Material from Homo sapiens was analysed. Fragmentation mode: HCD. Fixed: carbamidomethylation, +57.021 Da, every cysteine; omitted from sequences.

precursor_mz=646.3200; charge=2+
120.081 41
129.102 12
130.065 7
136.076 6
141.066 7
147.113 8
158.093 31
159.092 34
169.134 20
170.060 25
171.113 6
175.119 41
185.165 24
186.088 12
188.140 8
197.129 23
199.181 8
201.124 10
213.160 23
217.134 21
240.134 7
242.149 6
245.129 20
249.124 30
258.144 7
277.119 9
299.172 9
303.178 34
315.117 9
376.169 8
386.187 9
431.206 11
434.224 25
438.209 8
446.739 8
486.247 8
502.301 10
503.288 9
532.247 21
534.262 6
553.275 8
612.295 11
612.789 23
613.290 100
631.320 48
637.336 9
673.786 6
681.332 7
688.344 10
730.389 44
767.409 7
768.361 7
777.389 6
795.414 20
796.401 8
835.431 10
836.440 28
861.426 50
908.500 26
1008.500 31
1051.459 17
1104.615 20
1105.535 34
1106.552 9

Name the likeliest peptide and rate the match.
WPFMVVNDAGR (strong, 90%)

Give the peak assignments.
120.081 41 imm(F)
129.102 12 none
130.065 7 none
136.076 6 none
141.066 7 none
147.113 8 none
158.093 31 y1-NH3
159.092 34 imm(W)
169.134 20 none
170.060 25 none
171.113 6 none
175.119 41 y1
185.165 24 none
186.088 12 none
188.140 8 none
197.129 23 none
199.181 8 none
201.124 10 none
213.160 23 none
217.134 21 none
240.134 7 none
242.149 6 none
245.129 20 none
249.124 30 none
258.144 7 none
277.119 9 none
299.172 9 none
303.178 34 y3
315.117 9 none
376.169 8 internal-PFM
386.187 9 none
431.206 11 b3
434.224 25 none
438.209 8 none
446.739 8 none
486.247 8 none
502.301 10 none
503.288 9 none
532.247 21 y5
534.262 6 none
553.275 8 y10(2+)
612.295 11 none
612.789 23 none
613.290 100 none
631.320 48 y6
637.336 9 none
673.786 6 none
681.332 7 none
688.344 10 internal-PFMVVN
730.389 44 y7
767.409 7 none
768.361 7 none
777.389 6 none
795.414 20 none
796.401 8 none
835.431 10 none
836.440 28 none
861.426 50 y8
908.500 26 none
1008.500 31 y9
1051.459 17 none
1104.615 20 none
1105.535 34 y10
1106.552 9 none

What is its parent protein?
Heat shock cognate 71 kDa protein (HSPA8, P11142), residues 90 to 100.

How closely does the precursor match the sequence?
The error is +5.8 ppm, given a calculated m/z of 646.3162.